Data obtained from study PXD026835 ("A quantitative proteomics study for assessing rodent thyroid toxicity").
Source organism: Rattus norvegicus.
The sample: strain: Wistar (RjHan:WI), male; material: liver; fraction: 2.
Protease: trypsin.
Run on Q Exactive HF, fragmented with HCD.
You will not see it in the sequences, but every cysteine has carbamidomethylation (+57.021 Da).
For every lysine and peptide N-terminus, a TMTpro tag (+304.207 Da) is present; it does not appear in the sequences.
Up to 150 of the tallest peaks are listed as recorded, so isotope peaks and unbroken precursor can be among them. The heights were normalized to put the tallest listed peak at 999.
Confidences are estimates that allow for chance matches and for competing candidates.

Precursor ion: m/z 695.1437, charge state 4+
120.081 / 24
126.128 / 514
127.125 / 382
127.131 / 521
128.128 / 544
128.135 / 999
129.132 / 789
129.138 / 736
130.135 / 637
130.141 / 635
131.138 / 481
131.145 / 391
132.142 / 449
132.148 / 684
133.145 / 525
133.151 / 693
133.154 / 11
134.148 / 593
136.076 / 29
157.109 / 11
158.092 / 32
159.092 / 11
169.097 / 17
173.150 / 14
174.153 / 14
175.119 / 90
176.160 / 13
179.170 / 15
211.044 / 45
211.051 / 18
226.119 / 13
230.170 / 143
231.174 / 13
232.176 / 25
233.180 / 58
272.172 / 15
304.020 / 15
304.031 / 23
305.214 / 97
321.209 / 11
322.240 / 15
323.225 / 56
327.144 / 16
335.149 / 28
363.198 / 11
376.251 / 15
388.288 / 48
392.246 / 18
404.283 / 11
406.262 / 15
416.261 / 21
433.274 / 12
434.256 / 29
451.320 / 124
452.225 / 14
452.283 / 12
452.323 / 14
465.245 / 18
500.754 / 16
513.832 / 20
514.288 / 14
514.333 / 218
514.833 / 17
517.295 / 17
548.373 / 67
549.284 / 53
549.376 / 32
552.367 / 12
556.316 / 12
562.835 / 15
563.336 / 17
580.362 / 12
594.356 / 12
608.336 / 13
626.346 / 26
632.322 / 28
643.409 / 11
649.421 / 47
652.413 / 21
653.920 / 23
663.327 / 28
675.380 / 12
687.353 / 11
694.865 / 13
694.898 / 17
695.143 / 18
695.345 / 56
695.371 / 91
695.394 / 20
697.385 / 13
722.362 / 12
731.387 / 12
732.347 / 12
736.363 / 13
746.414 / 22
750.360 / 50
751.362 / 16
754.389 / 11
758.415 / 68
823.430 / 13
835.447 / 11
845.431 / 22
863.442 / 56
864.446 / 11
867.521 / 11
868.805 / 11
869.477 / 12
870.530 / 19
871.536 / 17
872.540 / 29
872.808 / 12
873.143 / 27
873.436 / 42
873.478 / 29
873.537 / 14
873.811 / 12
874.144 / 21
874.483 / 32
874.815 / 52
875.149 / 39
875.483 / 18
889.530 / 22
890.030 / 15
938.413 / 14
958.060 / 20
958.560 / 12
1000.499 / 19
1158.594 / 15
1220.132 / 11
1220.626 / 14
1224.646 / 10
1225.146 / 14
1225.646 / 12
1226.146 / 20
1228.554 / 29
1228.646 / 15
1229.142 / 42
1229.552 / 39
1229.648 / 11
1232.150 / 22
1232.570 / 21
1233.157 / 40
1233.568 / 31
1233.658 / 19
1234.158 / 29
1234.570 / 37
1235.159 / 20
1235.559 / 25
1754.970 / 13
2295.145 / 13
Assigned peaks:
m/z 451.32: y1
m/z 552.37: y2
m/z 649.42: y3
m/z 653.92: y6²⁺
m/z 889.53: y9²⁺
m/z 958.06: y10²⁺
m/z 434.26: b1
m/z 549.28: b2
m/z 663.33: b3
m/z 750.36: b4
m/z 863.44: b5
m/z 1000.50: b6
m/z 500.75: b6²⁺
m/z 736.36: b9²⁺
m/z 732.35: b4-H2O
m/z 845.43: b5-H2O
m/z 406.26: a1
m/z 722.36: a4
m/z 835.45: a5
m/z 695.14: p⁴⁺
m/z 452.23: internal-NSIH
m/z 159.09: Imm-W
m/z 305.21: intact tag
m/z 126.13: reporter
m/z 127.13: reporter
m/z 127.13: reporter
m/z 128.13: reporter
m/z 128.14: reporter
m/z 129.13: reporter
m/z 129.14: reporter
m/z 130.14: reporter
m/z 130.14: reporter
m/z 131.14: reporter
m/z 131.15: reporter
m/z 132.14: reporter
m/z 132.15: reporter
m/z 133.15: reporter
m/z 133.15: reporter
m/z 133.15: reporter
m/z 134.15: reporter
m/z 452.32: y1+i
m/z 695.39: p⁴⁺+i
m/z 751.36: b4+i
m/z 864.45: b5+i
m/z 890.03: y9²⁺+i
m/z 958.56: y10²⁺+i
Top candidate: EDNSIHWERPQKPTK
Conf.: 0.99
Modifications: only the fixed ones
Monoisotopic mass: 2776.5442 Da
Precursor mass error: +0.5 ppm